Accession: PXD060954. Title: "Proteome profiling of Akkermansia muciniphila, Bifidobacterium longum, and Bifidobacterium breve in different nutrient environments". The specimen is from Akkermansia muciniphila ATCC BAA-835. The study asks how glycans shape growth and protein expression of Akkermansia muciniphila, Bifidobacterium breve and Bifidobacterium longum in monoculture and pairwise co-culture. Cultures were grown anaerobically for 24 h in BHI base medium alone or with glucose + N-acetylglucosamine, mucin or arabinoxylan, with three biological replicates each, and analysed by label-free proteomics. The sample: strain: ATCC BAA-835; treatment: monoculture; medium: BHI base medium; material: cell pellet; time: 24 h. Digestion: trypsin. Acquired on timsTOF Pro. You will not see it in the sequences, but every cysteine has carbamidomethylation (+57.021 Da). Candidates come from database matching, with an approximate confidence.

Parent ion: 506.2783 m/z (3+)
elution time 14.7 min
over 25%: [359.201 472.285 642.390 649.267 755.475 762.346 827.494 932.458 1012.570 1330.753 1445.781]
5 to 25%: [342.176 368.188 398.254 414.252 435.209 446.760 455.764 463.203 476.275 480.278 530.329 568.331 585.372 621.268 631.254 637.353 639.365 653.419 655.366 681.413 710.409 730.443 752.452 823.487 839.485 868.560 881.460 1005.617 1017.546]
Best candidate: ADTSHHIIGLIPSR - 0.99
Chemical formula: C66H109N21O20
Monoisotopic mass: 1515.8158 Da
Error: -1.8 ppm
Share of listed intensity explained: 57%
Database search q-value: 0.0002
Protein: 3-deoxy-manno-octulosonate cytidylyltransferase (kdsB, B2ULW9)
Protein positions: 3-16
Species: Akkermansia muciniphila
Measured neutral mass: 1515.813 Da
Peptide ends: one end was not made by the enzyme
Fragment ions: 359.201 (y3+); 472.285 (y4+); 585.372 (y5+); 642.390 (y6+); 755.475 (y7+); 868.560 (y8+); 1005.617 (y9+); 1330.753 (y12+); 1445.781 (y13+); 649.267 (b6+); 762.346 (b7+); 932.458 (b9+); 342.176 (y3-NH3+); 631.254 (b6-H2O+); 621.268 (a6+); 463.203 (int(TSHH))